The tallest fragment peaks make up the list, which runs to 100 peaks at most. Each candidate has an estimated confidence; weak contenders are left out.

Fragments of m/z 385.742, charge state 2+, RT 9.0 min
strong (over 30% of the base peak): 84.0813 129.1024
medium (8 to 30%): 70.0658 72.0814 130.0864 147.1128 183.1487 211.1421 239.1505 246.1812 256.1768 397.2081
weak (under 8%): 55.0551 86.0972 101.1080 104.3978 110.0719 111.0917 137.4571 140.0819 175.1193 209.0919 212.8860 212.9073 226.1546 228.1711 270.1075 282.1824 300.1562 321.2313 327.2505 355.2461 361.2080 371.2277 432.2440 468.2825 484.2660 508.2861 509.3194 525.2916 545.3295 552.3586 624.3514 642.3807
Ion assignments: 147.11 y1 +K, 246.18 y2 +V, 361.21 y3 +D, 432.24 y4 +A, 545.33 y5 +L, 642.38 y6 +P, 226.15 b2 +KP, 129.10 y1-H2O, 130.09 y1-NH3, 228.17 y2-H2O, 321.23 b3-H2O, 101.11 a1, 282.18 int(PLA), 300.16 int(LAD), 397.21 int(PLAD), 70.07 P immonium, 72.08 V immonium, 84.08 K-NH3 immonium, 86.10 L/I immonium
Peptide call: KPLADVK
Assignment confidence: 99%
Mods: none; Elemental formula: C35H63N9O10; Calculated monoisotopic mass: 769.4698 Da; Share of listed intensity explained: 80%; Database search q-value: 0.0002; Neutral mass: 769.469 Da; Stretches of unproven order: none

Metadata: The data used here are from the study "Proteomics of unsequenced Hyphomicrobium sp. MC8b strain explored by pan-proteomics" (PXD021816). The specimen is from Hyphomicrobium sp. MC8b. Conditions of this sample: strain: MC8b; material: cells; medium: mineral minimal medium; time: exponential phase; genome: PRJEB40967. For digestion, trypsin was used. The mass spectrometer used for acquisition was Q Exactive HF.